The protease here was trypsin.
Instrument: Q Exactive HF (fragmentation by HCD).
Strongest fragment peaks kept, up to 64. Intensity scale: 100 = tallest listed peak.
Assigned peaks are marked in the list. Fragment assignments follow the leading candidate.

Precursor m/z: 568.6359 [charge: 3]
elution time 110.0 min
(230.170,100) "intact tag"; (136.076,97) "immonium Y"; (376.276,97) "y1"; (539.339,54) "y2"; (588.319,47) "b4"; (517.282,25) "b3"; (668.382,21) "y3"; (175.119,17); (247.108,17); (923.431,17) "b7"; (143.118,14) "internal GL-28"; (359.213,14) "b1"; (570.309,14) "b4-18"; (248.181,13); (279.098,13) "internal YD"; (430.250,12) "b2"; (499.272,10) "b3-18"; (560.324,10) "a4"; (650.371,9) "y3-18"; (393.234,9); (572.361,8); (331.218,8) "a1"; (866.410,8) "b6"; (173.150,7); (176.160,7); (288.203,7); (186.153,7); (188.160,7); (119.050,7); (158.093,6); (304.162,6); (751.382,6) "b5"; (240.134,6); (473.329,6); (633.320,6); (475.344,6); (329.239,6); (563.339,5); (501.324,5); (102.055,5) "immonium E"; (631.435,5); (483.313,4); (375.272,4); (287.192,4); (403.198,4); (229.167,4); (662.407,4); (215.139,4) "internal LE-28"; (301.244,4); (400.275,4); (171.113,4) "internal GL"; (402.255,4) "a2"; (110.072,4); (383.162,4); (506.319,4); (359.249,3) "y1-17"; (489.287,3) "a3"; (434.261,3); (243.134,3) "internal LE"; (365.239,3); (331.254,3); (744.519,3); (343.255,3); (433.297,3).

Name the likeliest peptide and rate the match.
(+229.16)-EASAYDGLEYK(+229.16) (99%)

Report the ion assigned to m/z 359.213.
Peak at m/z 359.213, assigned b1: the first residue (E), charge 1+.